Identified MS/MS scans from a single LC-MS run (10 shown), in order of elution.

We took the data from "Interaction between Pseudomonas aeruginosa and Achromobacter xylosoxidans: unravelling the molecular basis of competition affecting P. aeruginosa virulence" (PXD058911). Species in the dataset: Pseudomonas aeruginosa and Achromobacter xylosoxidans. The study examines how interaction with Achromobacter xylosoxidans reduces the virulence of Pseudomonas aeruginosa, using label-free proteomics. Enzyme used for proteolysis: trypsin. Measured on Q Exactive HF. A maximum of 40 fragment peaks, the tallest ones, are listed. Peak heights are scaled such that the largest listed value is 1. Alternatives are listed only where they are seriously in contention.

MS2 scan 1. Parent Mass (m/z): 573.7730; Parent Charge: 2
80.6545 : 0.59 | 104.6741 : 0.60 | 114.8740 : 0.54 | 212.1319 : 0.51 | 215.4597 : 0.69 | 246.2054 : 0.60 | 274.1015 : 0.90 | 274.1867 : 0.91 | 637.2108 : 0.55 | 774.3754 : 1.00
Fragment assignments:
274.1867	y2
774.3754	y6
274.1015	b3
Proposed peptides:
* SGEVQEQDVR (90%)
Molecular formula: C45H75N15O20
Calculated monoisotopic mass: 1145.5313 Da
Intensity explained: 41%
Backbone bonds with an ion: 3 of 9

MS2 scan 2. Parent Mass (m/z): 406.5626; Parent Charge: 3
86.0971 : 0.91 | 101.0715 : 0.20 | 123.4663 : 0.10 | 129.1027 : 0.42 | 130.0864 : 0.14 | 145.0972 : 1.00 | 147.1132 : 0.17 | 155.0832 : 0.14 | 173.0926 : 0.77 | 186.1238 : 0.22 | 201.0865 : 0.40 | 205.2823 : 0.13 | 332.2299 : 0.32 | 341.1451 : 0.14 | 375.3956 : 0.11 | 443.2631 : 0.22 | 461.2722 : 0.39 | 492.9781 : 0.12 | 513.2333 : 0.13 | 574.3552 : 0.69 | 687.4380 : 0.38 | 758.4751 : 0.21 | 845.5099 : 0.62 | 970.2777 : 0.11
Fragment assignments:
147.1132	y1
332.2299	y3
461.2722	y4
574.3552	y5
687.4380	y6
758.4751	y7
845.5099	y8
173.0926	b2
129.1027	y1-18
130.0864	y1-17
443.2631	y4-18
155.0832	b2-18
513.2333	b6-18
145.0972	a2
186.1238	GK internal
201.0865	AE internal
86.0971	immonium L/I
Proposed peptides:
* TAAESAILEGKK (99%)
Molecular formula: C52H92N14O19
Calculated monoisotopic mass: 1216.6663 Da
Intensity explained: 89%
Backbone bonds with an ion: 8 of 11

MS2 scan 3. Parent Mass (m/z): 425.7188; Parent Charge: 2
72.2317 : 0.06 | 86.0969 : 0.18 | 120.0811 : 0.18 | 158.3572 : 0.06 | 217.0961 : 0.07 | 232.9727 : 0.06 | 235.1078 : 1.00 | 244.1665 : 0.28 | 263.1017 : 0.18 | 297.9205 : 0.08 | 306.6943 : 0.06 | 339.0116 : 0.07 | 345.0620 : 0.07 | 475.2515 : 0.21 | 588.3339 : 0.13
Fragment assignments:
244.1665	y2
475.2515	y5
588.3339	y6
263.1017	b2
235.1078	a2
86.0969	immonium L/I
120.0811	immonium F
Proposed peptides:
* DFLSGSPK (90%)
Molecular formula: C38H59N9O13
Calculated monoisotopic mass: 849.4232 Da
Intensity explained: 80%
Backbone bonds with an ion: 3 of 7

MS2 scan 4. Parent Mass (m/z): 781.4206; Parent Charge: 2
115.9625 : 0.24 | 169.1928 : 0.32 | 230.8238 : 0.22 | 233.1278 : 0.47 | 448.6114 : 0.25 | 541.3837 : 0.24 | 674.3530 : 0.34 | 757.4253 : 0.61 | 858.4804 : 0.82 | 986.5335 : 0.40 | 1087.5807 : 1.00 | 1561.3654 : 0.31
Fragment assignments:
757.4253	y7
858.4804	y8
986.5335	y9
1087.5807	y10
674.3530	y12^2
Proposed peptides:
* LTPYTQTGGVLQQR (90%)
Molecular formula: C68H112N20O22
Calculated monoisotopic mass: 1560.8260 Da
Intensity explained: 61%
Backbone bonds with an ion: 5 of 13

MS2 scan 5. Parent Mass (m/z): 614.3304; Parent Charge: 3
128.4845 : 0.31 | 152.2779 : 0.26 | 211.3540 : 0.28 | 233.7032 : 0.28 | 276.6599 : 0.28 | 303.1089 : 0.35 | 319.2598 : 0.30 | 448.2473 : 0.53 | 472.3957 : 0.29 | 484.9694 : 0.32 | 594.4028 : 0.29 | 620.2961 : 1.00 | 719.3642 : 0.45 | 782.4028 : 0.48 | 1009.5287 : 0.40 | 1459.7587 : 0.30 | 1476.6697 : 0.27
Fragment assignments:
448.2473	y4
620.2961	y6
719.3642	y7
782.4028	b8
1009.5287	b11
Proposed peptides:
* VGDDKAPVVGALVGDSSVR (90%)
Molecular formula: C78H133N23O28
Calculated monoisotopic mass: 1839.9690 Da
Intensity explained: 45%
Backbone bonds with an ion: 5 of 18

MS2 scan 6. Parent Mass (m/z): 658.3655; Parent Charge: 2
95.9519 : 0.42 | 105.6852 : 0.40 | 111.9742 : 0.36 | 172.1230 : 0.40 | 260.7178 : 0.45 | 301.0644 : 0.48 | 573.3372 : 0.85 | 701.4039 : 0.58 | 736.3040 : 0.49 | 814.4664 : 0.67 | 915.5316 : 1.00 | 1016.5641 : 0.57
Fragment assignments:
573.3372	y5
701.4039	y6
814.4664	y7
915.5316	y8
1016.5641	y9
Proposed peptides:
* ADLTTLQGVIER (90%)
Molecular formula: C56H98N16O20
Calculated monoisotopic mass: 1314.7143 Da
Intensity explained: 55%
Backbone bonds with an ion: 5 of 11

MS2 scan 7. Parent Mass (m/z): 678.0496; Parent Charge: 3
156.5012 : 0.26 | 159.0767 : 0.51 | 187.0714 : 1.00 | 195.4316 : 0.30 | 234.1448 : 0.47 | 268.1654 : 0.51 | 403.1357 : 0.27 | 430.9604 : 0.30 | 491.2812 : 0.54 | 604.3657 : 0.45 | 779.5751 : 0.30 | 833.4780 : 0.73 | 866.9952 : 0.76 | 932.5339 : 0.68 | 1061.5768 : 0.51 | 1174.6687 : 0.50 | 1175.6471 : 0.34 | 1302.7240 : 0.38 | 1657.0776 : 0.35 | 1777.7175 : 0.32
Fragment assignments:
234.1448	y2
491.2812	y5
604.3657	y6
833.4780	y8
932.5339	y9
1061.5768	y10
1174.6687	y11
866.9952	y16^2
187.0714	b2
159.0767	a2
268.1654	LPG internal
Proposed peptides:
* DALPGIYKLEVTQLASVSK (99%)
Molecular formula: C92H154N22O29
Calculated monoisotopic mass: 2031.1252 Da
Intensity explained: 70%
Backbone bonds with an ion: 9 of 18

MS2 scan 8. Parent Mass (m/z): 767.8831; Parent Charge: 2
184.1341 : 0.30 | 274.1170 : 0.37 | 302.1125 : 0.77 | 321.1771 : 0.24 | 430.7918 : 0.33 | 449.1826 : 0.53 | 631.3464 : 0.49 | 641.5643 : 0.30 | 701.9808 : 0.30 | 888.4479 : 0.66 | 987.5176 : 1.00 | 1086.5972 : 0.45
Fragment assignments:
631.3464	y6
888.4479	y9
987.5176	y10
1086.5972	y11
302.1125	b2
449.1826	b3
274.1170	a2
Proposed peptides:
* DWFVVDAAGQTLGR (90%)
Molecular formula: C69H103N19O21
Calculated monoisotopic mass: 1533.7576 Da
Intensity explained: 74%
Backbone bonds with an ion: 5 of 13

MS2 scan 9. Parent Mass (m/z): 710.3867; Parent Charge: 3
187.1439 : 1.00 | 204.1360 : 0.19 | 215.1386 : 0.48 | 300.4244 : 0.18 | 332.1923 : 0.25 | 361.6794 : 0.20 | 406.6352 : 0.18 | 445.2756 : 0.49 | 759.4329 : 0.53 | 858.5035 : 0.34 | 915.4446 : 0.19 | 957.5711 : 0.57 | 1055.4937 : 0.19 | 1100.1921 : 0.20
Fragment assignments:
204.1360	y2
332.1923	y3
445.2756	y4
759.4329	y7
858.5035	y8
957.5711	y9
215.1386	b2
915.4446	b9
1055.4937	b11-18
187.1439	a2
Proposed peptides:
* TIVTNAGEEASVVVNTVLQGK (90%)
Molecular formula: C91H157N25O33
Calculated monoisotopic mass: 2128.1376 Da
Intensity explained: 85%
Backbone bonds with an ion: 8 of 20

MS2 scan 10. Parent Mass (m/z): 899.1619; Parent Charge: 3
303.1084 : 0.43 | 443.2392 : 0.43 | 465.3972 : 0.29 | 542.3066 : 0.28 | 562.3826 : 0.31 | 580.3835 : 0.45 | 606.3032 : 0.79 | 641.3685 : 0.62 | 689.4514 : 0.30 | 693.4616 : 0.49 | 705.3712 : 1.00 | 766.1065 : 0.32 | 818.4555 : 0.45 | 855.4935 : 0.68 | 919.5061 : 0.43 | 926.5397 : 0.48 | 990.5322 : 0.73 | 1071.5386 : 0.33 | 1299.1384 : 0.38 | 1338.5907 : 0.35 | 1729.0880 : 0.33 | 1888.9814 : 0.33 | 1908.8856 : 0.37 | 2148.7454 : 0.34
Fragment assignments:
606.3032	y5
705.3712	y6
818.4555	y7
919.5061	y8
990.5322	y9
580.3835	b6
693.4616	b7
443.2392	y4-64
542.3066	y5-64
641.3685	y6-64
926.5397	y9-64
Proposed peptides:
* AGKPLLIVAEDVEGEALATLVVNAM[+15.9949]R (90%)
Molecular formula: C118H203N31O38S
Calculated monoisotopic mass: 2694.4626 Da
Intensity explained: 56%
Backbone bonds with an ion: 7 of 25